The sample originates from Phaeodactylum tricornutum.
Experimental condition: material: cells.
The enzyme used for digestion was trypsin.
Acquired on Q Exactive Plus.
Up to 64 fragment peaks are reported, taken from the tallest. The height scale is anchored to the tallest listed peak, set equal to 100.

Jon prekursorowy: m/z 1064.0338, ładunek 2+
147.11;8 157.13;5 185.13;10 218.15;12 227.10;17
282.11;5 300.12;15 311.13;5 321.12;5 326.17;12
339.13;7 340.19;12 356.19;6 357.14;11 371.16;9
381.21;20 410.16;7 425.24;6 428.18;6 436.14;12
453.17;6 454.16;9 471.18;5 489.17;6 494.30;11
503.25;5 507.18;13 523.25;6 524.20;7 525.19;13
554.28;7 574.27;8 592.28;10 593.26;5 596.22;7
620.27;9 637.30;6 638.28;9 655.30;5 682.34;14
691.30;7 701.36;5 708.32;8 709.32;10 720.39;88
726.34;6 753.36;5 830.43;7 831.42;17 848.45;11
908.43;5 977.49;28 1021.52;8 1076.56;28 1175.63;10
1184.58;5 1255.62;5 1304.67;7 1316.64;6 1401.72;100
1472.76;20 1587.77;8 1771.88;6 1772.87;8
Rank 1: LANGPSDAPEVVEQPELYAK
Chance of being right: 99%
Calculated monoisotopic mass: 2126.0532 Da
Explained intensity: 75%
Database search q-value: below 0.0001
Protein: CRAL-TRIO domain-containing protein (PTTT1_LOCUS11719, A0A8J9X0J1)
Stretches of unproven order: L1-A2, N3-G4, P5-D7, P15-E16
Annotated peaks:
147.11;8[y1] 157.13;5[a2] 185.13;10[b2] 218.15;12[y2] 227.10;17[int. PE]
282.11;5[int. PSD-H2O] 300.12;15[int. PSD] 311.13;5[?] 321.12;5[?] 326.17;12[int. PEV]
339.13;7[?] 340.19;12[int. PEL] 356.19;6[b4] 357.14;11[int. GPSD] 371.16;9[int. PSDA]
381.21;20[y3] 410.16;7[?] 425.24;6[int. PEVV] 428.18;6[?] 436.14;12[?]
453.17;6[?] 454.16;9[?] 471.18;5[?] 489.17;6[?] 494.30;11[y4]
503.25;5[int. PELY] 507.18;13[?] 523.25;6[b6-NH3] 524.20;7[?] 525.19;13[?]
554.28;7[int. PEVVE] 574.27;8[?] 592.28;10[?] 593.26;5[?] 596.22;7[?]
620.27;9[?] 637.30;6[b7-H2O] 638.28;9[b7-NH3] 655.30;5[b7] 682.34;14[int. PEVVEQ]
691.30;7[?] 701.36;5[y12++] 708.32;8[b8-H2O] 709.32;10[b8-NH3] 720.39;88[y6]
726.34;6[b8] 753.36;5[?] 830.43;7[y7-H2O] 831.42;17[y7-NH3] 848.45;11[y7]
908.43;5[?] 977.49;28[y8] 1021.52;8[?] 1076.56;28[y9] 1175.63;10[y10]
1184.58;5[?] 1255.62;5[?] 1304.67;7[y11] 1316.64;6[?] 1401.72;100[y12]
1472.76;20[y13] 1587.77;8[?] 1771.88;6[y16] 1772.87;8[y16 13C]